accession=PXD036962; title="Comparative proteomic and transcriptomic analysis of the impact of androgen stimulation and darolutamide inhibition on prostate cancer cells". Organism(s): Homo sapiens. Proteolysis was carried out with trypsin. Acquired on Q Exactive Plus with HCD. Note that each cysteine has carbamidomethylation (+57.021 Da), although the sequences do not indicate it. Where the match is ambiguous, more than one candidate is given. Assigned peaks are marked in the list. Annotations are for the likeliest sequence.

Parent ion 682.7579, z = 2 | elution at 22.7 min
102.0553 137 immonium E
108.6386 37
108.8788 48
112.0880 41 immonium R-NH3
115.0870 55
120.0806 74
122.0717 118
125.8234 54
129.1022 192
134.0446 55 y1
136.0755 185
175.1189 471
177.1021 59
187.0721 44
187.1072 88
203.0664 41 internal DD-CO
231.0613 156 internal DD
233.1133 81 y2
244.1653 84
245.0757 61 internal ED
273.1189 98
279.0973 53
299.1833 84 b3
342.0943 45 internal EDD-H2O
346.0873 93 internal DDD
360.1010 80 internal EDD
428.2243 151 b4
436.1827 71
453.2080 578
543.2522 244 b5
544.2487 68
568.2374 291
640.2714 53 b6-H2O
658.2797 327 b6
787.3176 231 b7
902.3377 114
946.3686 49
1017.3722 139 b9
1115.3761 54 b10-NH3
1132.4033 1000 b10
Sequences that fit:
1) RAAEDDEDDDVD: almost certain, 99%
Error: +0.1 ppm
Matched intensity: 52%
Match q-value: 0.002
Observed mass: 1363.501 Da
Cleavage: one end was not made by the enzyme
Order taken from the database: R1-A3